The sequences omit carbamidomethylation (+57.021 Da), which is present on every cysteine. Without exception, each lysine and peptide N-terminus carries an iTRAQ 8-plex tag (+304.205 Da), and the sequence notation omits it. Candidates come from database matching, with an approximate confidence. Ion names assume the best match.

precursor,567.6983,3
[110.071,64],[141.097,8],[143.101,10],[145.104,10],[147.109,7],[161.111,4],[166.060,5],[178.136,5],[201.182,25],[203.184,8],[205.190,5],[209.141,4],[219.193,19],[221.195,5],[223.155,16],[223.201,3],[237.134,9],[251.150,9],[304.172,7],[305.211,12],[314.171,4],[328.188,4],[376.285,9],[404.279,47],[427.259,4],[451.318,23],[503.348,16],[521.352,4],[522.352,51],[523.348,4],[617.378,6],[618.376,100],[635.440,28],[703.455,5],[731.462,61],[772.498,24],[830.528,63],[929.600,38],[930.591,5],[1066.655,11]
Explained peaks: 618.376 = b(3)+; 110.071 = immonium H; 830.528 = b(5)+; 731.462 = b(4)+; 522.352 = y(2)+; 404.279 = b(1)+; 929.600 = b(6)+; 635.440 = y(3)+; 772.498 = y(4)+; 451.318 = y(1)+; 223.155 = internal HI-CO; 503.348 = b(2)+; 305.211 = intact tag; 1066.655 = b(7)+; 376.285 = a(1)+; 251.150 = internal HI; 237.134 = internal VH; 328.188 = internal VDL; 209.141 = internal VH-CO
Top hit: VVDLVVHIAK
How sure: 0.99
Modifications: only the fixed ones
Molecular formula: C65[13C]14H137N19[15N]2O19
Precursor error: -4.7 ppm
Share of listed intensity explained: 80%
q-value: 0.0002
Order not fixed by the main ion series: none

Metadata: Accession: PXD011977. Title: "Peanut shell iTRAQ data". Origin (species): Arachis hypogaea. The sample: run type: fraction series; material: shell; extract: high-pH reversed-phase peptide fraction; itraq channels: mixed treatment conditions. Protease: trypsin. Instrument: TripleTOF 5600.